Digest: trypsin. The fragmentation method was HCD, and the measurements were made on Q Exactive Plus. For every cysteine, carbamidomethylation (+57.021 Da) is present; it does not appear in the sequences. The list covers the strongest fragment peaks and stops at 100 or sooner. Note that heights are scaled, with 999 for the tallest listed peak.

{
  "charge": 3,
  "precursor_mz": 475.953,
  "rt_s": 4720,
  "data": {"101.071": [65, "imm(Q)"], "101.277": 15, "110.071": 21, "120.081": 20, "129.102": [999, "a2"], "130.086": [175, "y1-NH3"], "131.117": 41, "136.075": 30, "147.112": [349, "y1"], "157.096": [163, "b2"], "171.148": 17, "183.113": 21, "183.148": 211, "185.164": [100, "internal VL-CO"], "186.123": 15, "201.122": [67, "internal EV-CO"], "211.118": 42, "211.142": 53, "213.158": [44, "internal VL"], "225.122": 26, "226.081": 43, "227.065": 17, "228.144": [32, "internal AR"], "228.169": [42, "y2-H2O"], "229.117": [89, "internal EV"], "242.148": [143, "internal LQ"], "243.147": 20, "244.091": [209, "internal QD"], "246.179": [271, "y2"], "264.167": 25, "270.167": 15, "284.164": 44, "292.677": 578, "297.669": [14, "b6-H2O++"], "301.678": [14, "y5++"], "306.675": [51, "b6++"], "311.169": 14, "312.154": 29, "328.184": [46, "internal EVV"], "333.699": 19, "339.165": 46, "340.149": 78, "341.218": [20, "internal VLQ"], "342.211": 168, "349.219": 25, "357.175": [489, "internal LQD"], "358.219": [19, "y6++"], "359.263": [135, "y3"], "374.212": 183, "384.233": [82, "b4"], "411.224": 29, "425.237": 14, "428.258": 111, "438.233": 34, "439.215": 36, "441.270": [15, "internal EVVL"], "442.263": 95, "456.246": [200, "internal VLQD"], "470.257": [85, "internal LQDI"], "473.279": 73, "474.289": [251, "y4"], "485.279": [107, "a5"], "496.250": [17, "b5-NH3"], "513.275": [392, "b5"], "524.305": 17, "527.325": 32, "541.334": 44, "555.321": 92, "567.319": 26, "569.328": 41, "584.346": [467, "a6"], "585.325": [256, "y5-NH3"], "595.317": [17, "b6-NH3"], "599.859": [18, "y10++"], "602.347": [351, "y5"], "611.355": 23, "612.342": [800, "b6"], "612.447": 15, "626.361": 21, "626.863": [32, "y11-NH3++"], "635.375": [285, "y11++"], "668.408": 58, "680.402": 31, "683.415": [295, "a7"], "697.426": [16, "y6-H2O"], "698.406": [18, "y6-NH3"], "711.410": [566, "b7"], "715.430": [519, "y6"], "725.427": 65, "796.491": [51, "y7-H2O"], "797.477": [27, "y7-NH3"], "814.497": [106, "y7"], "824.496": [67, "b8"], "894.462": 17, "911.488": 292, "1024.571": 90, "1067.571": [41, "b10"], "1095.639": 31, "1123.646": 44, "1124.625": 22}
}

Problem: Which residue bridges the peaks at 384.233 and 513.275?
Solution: Between the peaks lies a gap of 129.042, matching glutamate (E), for which the residue mass is 129.043.

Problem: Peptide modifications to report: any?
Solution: Modifications to report: none.

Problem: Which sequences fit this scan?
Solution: GVAREVVLQDIVK
Confidence in the match: very high

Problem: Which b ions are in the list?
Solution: b2, b4, b5, b6, b7, b8 and b10.